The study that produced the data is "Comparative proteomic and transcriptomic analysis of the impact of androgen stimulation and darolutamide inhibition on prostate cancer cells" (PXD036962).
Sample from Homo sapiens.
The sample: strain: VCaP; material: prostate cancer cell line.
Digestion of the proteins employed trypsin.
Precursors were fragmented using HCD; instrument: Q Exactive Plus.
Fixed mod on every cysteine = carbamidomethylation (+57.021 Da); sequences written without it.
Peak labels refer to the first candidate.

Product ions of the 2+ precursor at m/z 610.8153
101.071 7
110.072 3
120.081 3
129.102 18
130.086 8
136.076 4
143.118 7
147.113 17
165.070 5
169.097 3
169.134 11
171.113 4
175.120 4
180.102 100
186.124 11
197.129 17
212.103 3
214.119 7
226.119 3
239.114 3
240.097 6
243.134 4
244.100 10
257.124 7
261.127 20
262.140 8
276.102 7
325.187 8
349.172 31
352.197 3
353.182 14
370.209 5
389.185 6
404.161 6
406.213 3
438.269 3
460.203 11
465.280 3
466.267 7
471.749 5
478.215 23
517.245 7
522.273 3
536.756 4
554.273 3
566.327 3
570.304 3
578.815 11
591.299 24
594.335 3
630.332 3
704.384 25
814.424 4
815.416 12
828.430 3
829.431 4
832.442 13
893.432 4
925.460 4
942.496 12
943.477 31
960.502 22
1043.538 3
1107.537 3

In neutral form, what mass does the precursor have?
1219.616 Da, found by subtracting 1.00728 from the m/z and multiplying the difference by 2.

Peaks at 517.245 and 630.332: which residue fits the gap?
The two peaks differ by 113.087; this matches leucine or isoleucine (L/I), residue mass 113.084.

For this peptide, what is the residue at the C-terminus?
The residue is lysine (K).

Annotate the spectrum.
mz,ion
147.113,y1 +K
262.140,y2 +D
349.172,y3 +S
478.215,y4 +E
591.299,y5 +L
704.384,y6 +L
832.442,y7 +Q
960.502,y8 +Q
1107.537,y9 +M[Oxidation]
554.273,y9++
261.127,b2 +LM[Oxidation]
389.185,b3 +Q
517.245,b4 +Q
630.332,b5 +L
129.102,y1-H2O
130.086,y1-NH3
460.203,y4-H2O
814.424,y7-H2O
815.416,y7-NH3
942.496,y8-H2O
943.477,y8-NH3
471.749,y8-H2O++
1043.538,y9-CH4SO
522.273,y9-CH4SO++
197.129,b2-CH4SO
325.187,b3-CH4SO
566.327,b5-CH4SO
578.815,parent-CH4SO++
243.134,internal LE
257.124,internal QQ
276.102,internal M[Oxidation]Q
370.209,internal QQL
404.161,internal M[Oxidation]QQ
101.071,Imm-Q

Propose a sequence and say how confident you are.
LM[Oxidation]QQLLESDK
Estimated confidence: near certain, 99%

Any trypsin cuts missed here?
No site was missed.

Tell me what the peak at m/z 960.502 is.
That peak, m/z 960.502, is y8: the last 8 residues (QQLLESDK), charge 1+.